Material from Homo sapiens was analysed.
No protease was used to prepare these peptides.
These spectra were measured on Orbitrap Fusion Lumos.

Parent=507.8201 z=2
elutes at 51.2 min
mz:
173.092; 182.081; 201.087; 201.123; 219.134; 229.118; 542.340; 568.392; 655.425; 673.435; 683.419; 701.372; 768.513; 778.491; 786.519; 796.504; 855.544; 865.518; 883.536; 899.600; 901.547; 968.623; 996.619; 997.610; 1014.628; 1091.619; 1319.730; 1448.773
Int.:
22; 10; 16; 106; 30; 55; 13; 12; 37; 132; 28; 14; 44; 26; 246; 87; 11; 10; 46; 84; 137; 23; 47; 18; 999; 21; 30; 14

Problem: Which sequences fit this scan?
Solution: DLLGRKLSI
Confidence: 99%

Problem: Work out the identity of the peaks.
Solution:
201.123,a2
219.134,y2
229.118,b2
655.425,y6-18
673.435,y6
683.419,b6
768.513,y7-18
778.491,b7-18
786.519,y7
796.504,b7
855.544,a8
865.518,b8-18
883.536,b8
899.600,y8
1014.628,parent

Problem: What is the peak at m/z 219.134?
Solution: For m/z 219.134, the assignment is y2: the last 2 residues (SI), charge 1+.

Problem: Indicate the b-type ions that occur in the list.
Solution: b2, b6, b7 and b8.

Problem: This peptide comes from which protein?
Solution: Solute carrier family 2, facilitated glucose transporter member 6 (SLC2A6, Q9UGQ3), residues 104 to 112.

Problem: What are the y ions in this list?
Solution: y2, y6, y7 and y8.